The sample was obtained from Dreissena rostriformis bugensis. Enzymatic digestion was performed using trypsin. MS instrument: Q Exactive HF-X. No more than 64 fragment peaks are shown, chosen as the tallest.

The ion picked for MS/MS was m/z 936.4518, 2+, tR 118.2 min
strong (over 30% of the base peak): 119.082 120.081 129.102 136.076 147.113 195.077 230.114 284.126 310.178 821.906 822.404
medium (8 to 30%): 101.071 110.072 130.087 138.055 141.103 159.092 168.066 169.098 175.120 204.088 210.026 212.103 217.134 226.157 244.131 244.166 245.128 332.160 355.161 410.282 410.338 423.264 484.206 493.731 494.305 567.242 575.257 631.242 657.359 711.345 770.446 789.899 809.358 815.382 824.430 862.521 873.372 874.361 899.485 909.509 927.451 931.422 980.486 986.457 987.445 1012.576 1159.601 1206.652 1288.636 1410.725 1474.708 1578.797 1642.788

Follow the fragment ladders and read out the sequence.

Taking the precursor at m/z 936.4518 with its charge of 2+, we get a neutral mass of 1870.889 Da.

Reading the y ions from the C-terminus, with water plus a proton (19.018) as the start:
y1 147.113: +128.095 = K
y2 310.178: +163.065 = Y
y3 423.264: +113.086 = L/I
y4 494.305: +71.041 = A
y5 657.359: +163.054 = Y
y6 770.446: +113.087 = L/I
y7 899.485: +129.039 = E
y8 1012.576: +113.091 = L/I
y9 1159.601: +147.025 = M(+15.99)
y10 1288.636: +129.035 = E
y? 1474.708: +186.072 = possibly W, or A + D, or E + G (order not shown)
y? 1642.788: +168.080 = possibly A + P (order not shown)
From: last y ion; to: whole peptide (MH+); difference: 229.11 = possibly Q + T (order not shown)

Combined: (229.11 Da)(168.080 Da)(186.072 Da)EM(+15.99)LELYALYK. These steps give only the mass of each gap. L = Leu or Ile.

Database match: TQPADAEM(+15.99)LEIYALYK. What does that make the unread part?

TQ accounts for the 229.11 gap (calc. 229.106).
PA accounts for the 168.080 gap (calc. 168.090).
DA accounts for the 186.072 gap (calc. 186.064).
Its calculated mass is 1870.902 Da, and the precursor gives 1870.889.

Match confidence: 90%
Marked peaks:
imm Q	101.07
y_1-H2O	129.10
y_1-NH3	130.09
imm Y	136.08
y_1	147.11
b_2-H2O	212.10
b_2	230.11
int(PAD)	284.13
y_2	310.18
int(PADA)	355.16
y_3	423.26
int(PADAE)	484.21
y_4	494.31
b_6-NH3	567.24
int(PADAEM(+15.99))	631.24
y_5	657.36
y_6	770.45
y_14++	821.91
y_14++ 13C	822.40
y_7	899.49
prec-H2O++	927.45
y_8	1012.58
y_9	1159.60
y_10	1288.64
y_12-CH4SO	1410.73
y_12	1474.71
y_14-CH4SO	1578.80
y_14	1642.79